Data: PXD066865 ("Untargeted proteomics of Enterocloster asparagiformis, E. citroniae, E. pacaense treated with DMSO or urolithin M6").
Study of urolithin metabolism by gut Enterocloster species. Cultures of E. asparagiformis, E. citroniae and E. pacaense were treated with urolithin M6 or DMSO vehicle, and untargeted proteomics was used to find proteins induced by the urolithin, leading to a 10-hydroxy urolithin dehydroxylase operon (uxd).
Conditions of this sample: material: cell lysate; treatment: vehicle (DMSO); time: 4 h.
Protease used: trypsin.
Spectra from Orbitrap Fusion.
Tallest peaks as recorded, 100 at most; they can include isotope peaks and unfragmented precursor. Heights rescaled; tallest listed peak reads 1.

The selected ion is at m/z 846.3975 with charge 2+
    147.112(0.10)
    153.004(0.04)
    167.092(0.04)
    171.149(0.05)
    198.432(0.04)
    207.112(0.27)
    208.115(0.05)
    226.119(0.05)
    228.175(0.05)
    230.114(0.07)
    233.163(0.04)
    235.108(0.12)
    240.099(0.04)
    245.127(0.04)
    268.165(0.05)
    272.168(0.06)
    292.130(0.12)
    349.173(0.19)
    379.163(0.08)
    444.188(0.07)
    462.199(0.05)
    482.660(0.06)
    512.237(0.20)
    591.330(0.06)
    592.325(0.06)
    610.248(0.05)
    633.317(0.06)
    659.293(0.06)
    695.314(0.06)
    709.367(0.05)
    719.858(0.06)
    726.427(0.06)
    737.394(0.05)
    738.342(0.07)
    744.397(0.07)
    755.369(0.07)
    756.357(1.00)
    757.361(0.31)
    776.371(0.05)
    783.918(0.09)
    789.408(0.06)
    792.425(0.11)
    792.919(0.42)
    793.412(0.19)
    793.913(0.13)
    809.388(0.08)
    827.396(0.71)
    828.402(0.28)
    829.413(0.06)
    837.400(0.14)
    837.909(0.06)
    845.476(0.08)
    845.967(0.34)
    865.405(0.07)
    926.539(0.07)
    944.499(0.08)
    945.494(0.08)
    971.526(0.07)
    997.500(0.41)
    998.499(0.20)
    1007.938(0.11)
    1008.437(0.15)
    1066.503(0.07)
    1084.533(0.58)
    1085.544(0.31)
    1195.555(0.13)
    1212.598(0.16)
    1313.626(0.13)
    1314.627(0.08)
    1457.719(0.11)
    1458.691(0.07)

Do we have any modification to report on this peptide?
None.

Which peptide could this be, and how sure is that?
SFGSTQSGIAPFYSDK
Chance of being right: 0.99
Competing matches: nothing close

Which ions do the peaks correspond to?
{"147.112": "y1", "207.112": "a2", "208.115": "a2 M+1", "230.114": "internal-TQ", "235.108": "b2", "245.127": "internal-PF", "292.130": "b3", "349.173": "y3", "379.163": "b4", "462.199": "b5-H2O", "512.237": "y4", "610.248": "internal-PFYSD", "738.342": "y6-H2O", "756.357": "y6", "757.361": "y6 M+1", "809.388": "y7-H2O", "827.396": "y7", "828.402": "y7 M+1", "829.413": "y7 M+2", "837.400": "parent-H2O++", "837.909": "parent-H2O++ M+1", "865.405": "b9", "997.500": "y9", "998.499": "y9 M+1", "1084.533": "y10", "1085.544": "y10 M+1", "1195.555": "y11-NH3", "1212.598": "y11", "1313.626": "y12", "1314.627": "y12 M+1"}

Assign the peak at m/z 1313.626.
The ion y12 accounts for m/z 1313.626: the last 12 residues (TQSGIAPFYSDK), charge 1+.

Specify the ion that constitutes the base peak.
The peak at m/z 756.357 is assigned to y6, which represents the last 6 residues (PFYSDK), charge 1+.

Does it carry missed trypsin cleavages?
Zero.